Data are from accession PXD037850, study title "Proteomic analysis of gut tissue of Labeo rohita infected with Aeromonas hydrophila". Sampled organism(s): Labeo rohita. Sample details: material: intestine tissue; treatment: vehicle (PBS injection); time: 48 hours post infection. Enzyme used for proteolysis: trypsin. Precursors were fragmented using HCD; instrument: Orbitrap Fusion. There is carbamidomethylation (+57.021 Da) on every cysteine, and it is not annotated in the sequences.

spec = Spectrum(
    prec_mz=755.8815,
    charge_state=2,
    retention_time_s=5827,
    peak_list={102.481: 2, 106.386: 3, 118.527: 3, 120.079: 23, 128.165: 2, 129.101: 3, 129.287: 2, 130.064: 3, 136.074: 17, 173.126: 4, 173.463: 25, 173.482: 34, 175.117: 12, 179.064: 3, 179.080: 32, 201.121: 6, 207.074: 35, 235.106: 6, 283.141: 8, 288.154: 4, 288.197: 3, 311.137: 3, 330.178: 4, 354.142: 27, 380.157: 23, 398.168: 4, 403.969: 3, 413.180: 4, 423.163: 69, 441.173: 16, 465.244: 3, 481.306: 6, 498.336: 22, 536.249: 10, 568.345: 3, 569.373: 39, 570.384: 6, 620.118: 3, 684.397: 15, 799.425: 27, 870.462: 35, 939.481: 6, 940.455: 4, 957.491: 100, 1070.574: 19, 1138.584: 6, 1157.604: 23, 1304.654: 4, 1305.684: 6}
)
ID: (carb)-YFSISADDAPIIR
ID confidence: 90%
Modified residues: carbamylation on the N-terminus | Molecular formula: C68H103N17O22 | Calculated monoisotopic mass: 1509.7464 Da | Intensity explained: 78% | From protein: Protein disulfide-isomerase (H4Q32_005533, A0ABQ8N100) | Location: 348-360 | Protein's organism: Labeo rohita | Precursor neutral mass: 1509.748 Da
Annotation:
* 175.12 = y1
* 288.20 = y2
* 498.34 = y4
* 569.37 = y5
* 684.40 = y6
* 799.43 = y7
* 870.46 = y8
* 957.49 = y9
* 1070.57 = y10
* 1157.60 = y11
* 207.07 = b1
* 354.14 = b2
* 441.17 = b3
* 481.31 = y4-NH3
* 939.48 = y9-H2O
* 423.16 = b3-H2O
* 536.25 = b4-H2O
* 179.08 = a1
* 413.18 = a3
* 173.13 = internal SI-CO
* 201.12 = internal SI
* 235.11 = internal FS
* 288.15 = internal SIS
* 120.08 = imm F
* 136.07 = imm Y